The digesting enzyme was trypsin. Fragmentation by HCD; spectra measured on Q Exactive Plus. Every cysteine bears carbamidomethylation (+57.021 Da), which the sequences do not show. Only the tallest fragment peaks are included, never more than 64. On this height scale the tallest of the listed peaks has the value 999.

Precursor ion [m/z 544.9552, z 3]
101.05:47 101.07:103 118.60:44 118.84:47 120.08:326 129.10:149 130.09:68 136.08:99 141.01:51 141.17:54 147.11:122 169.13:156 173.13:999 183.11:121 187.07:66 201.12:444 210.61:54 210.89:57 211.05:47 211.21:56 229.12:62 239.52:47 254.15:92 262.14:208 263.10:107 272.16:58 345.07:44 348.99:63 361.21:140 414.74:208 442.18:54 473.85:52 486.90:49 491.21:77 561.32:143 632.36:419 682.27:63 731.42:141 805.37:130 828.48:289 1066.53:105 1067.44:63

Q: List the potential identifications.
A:
1. TVLDFDNPVASLVDK (confidence 99%)

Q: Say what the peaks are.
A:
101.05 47 n/a
101.07 103 n/a
118.60 44 n/a
118.84 47 n/a
120.08 326 Imm-F
129.10 149 y1-H2O
130.09 68 y1-NH3
136.08 99 n/a
141.01 51 n/a
141.17 54 n/a
147.11 122 y1
169.13 156 n/a
173.13 999 a2
183.11 121 b2-H2O
187.07 66 n/a
201.12 444 b2
210.61 54 n/a
210.89 57 n/a
211.05 47 n/a
211.21 56 n/a
229.12 62 internal LD
239.52 47 n/a
254.15 92 n/a
262.14 208 y2
263.10 107 internal DF
272.16 58 y5-H2O++
345.07 44 n/a
348.99 63 n/a
361.21 140 y3
414.74 208 y8++
442.18 54 n/a
473.85 52 n/a
486.90 49 n/a
491.21 77 internal LDFD
561.32 143 y5
632.36 419 y6
682.27 63 n/a
731.42 141 y7
805.37 130 b7
828.48 289 y8
1066.53 105 n/a
1067.44 63 n/a

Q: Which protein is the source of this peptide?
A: Lipoxygenase (AXG93_223s1240, A0A176W5H8), residues 112 to 126 (not unique: other genes encoding it, 1).